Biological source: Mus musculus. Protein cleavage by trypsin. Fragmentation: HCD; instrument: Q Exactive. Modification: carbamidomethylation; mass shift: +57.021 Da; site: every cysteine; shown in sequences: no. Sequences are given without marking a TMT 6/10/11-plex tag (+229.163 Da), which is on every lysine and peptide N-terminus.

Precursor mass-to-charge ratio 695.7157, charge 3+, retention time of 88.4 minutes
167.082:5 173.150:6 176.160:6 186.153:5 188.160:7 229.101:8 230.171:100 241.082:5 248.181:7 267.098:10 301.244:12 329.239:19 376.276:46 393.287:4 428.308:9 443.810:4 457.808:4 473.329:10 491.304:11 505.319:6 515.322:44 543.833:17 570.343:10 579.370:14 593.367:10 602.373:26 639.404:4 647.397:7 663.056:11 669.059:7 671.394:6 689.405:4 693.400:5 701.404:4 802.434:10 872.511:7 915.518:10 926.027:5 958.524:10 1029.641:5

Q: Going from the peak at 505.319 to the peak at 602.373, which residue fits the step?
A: The step is 97.054; proline (P) has residue mass 97.053 and matches it.

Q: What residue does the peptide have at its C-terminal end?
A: Lysine, written K.

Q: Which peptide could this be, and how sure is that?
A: VVKEDGVMS[Phospho]PEK, 0.99

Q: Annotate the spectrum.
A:
m/z 376.276: y1
m/z 505.319: y2
m/z 602.373: y3
m/z 329.239: b1
m/z 428.308: b2
m/z 393.287: b3++
m/z 457.808: b4++
m/z 1029.641: b5
m/z 515.322: b5++
m/z 543.833: b6++
m/z 593.367: b7++
m/z 671.394: y4-H3PO4
m/z 802.434: y5-H3PO4
m/z 958.524: y7-H3PO4
m/z 693.400: b9-H3PO4++
m/z 301.244: a1
m/z 663.056: precursor-H3PO4+++
m/z 701.404: internal VKED
m/z 230.171: cleaved tag